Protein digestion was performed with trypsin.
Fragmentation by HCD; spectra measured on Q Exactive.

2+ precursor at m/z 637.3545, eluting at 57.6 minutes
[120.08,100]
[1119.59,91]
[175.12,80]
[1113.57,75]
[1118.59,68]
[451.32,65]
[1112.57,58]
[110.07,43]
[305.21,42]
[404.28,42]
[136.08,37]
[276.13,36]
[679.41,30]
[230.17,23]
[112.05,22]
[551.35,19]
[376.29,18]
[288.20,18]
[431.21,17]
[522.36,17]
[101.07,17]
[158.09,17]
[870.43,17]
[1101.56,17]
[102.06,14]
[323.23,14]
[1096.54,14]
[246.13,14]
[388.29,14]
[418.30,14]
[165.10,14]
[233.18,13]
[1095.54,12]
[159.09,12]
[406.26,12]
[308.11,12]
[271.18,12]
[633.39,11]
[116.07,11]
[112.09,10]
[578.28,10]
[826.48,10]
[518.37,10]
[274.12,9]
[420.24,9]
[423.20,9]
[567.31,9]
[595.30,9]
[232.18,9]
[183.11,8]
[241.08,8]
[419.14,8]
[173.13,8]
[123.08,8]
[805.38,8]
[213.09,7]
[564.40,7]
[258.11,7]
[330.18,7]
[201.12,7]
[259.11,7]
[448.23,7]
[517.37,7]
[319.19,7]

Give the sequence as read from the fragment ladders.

Precursor: m/z 637.3545; charge: 2+; neutral mass: 1272.694 Da.

With water plus a proton (19.018) as the starting point, the y ladder from the C-terminus reads:
y1 175.12: +156.10 = R
y2 288.20: +113.08 = L/I
y3 448.23: +160.03 = C(+57.02)
y4 595.30: +147.07 = F
y6 870.43: +275.13 = a gap that may be F + Q (this step gives no order)
Last y ion to MH+: 403.27 = V with the terminal +304.21

b series, N-terminal end first, starting from the mass of a proton (1.007):
b1 404.28: +403.27 = V with the terminal +304.21
b2 551.35: +147.07 = F
b3 679.41: +128.06 = Q
b4 826.48: +147.07 = F
Final b -> MH+ less water: 429.21 = a stretch that the mass alone does not identify

For the matched peptide, [TMTpro]-VFQFC[Carbamidomethyl]LR, the calculated mass is 1272.697 Da. The ladders do not distinguish L from I.

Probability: 99%
Peaks accounted for:
imm. Q 101.07
imm. R-NH3 112.09
imm. F 120.08
y1-NH3 158.09
y1 175.12
y2-NH3 271.18
y2 288.20
tag ion 305.21
a1 376.29
b1 404.28
FQF internal 423.20
y3-NH3 431.21
y3 448.23
b2 551.35
y4-NH3 578.28
y4 595.30
b3 679.41
b4 826.48
y6 870.43